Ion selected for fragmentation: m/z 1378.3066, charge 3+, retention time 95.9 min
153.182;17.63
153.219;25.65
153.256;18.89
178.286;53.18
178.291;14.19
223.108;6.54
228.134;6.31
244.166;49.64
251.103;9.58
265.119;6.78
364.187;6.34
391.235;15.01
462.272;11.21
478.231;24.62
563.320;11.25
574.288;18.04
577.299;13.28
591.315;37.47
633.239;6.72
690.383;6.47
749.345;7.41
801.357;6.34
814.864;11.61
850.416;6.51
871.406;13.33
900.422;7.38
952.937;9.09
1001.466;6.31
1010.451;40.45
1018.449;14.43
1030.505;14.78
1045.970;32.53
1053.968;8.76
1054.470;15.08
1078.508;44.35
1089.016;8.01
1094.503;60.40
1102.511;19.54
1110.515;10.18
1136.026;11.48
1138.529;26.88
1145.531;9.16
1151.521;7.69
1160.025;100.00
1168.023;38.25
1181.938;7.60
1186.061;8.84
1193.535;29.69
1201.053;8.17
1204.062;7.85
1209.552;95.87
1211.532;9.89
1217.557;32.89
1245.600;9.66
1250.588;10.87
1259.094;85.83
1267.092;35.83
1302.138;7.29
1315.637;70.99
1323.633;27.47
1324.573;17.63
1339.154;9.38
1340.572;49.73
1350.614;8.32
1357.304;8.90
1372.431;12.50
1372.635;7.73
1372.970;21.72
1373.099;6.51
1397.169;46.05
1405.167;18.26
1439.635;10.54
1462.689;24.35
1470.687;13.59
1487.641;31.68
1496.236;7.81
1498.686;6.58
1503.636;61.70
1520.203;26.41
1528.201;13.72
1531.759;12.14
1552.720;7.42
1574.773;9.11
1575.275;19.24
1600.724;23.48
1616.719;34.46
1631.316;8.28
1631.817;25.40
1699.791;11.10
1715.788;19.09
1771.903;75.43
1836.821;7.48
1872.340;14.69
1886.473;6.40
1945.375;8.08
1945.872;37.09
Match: TYLNGDHVTHPDFMLYDALDVVLYM[+15.9949]DPMC[+57.0215]LDAFPK - moderate, 75%; TYLNGDHVTHPDFMLYDALDVVLYMDPM[+15.9949]C[+57.0215]LDAFPK - very low, 20%
The site of the modification is ambiguous.
Taxon: Schistosoma japonicum
Neutral mass: 4131.898 Da
Peak identities for the leading candidate: 228.134 is internal-LN, 244.166 is y2, 265.119 is b2, 391.235 is y3, 462.272 is y4, 577.299 is y5, 690.383 is y6, 749.345 is b13++, 801.357 is b7, 814.864 is b14++, 850.416 is y7, 871.406 is b15++, 900.422 is b8, 952.937 is b16++, 1001.466 is b9, 1010.451 is b17++, 1045.970 is b18++, 1078.508 is y9, 1102.511 is b19++, 1138.529 is b10, 1151.521 is b20-NH3++, 1160.025 is b20++, 1193.535 is y10, 1201.053 is b21-NH3++, 1209.552 is b21++, 1250.588 is b22-NH3++, 1259.094 is b22++, 1315.637 is b23++, 1340.572 is y11, 1350.614 is b12, 1372.635 is precursor-NH3+++, 1372.970 is precursor-NH3+++ 13C, 1397.169 is b24++, 1439.635 is y12-CH4SO, 1470.687 is b25++, 1503.636 is y12, 1528.201 is b26++, 1552.720 is y13-CH4SO, 1616.719 is y13, 1715.788 is y14, 1945.375 is b33++

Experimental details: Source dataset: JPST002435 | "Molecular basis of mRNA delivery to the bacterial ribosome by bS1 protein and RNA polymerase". Source species: Escherichia coli. The sample: fraction: peptide SEC fraction 5. Proteolytic enzyme: trypsin. Instrument and fragmentation method: Orbitrap Fusion Lumos, HCD.